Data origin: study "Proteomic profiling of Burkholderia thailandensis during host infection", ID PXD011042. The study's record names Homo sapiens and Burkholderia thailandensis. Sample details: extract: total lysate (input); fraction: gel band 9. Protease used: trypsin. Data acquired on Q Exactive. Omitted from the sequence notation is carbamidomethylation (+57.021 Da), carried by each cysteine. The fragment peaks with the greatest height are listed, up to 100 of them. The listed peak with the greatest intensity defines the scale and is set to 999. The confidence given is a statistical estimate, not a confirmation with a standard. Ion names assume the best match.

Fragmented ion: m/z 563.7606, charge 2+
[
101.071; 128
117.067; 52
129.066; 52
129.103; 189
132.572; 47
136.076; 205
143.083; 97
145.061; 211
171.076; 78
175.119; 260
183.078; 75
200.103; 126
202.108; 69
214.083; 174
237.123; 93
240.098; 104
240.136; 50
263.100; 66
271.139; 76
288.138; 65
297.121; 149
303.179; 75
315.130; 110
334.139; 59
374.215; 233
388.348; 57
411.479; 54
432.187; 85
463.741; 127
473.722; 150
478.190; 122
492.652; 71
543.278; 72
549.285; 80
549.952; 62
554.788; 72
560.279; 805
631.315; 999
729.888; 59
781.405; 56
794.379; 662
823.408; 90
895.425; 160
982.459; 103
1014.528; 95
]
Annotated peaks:
mz,ion
175.119,y1
303.179,y2
374.215,y3
560.279,y5
631.315,y6
794.379,y7
895.425,y8
982.459,y9
145.061,b2
214.083,b3-H2O
315.130,b4-H2O
478.190,b5-H2O
117.067,a2
129.066,internal AG
200.103,internal AQ
101.071,Q immonium
136.076,Y immonium
Best hit: SGSTYAGEAQR
P(correct): 0.99
Modified residues: none
Formula: C45H71N15O19
Theoretical neutral mass: 1125.5051 Da
Precursor error: +1.4 ppm
Share of listed intensity explained: 66%
Bonds covered: 8 of 10
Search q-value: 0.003
Protein match: Tim44-like domain protein (C7S16_2918, A0AAW9CUZ7)
Location: 190-200
Protein's organism: Burkholderia thailandensis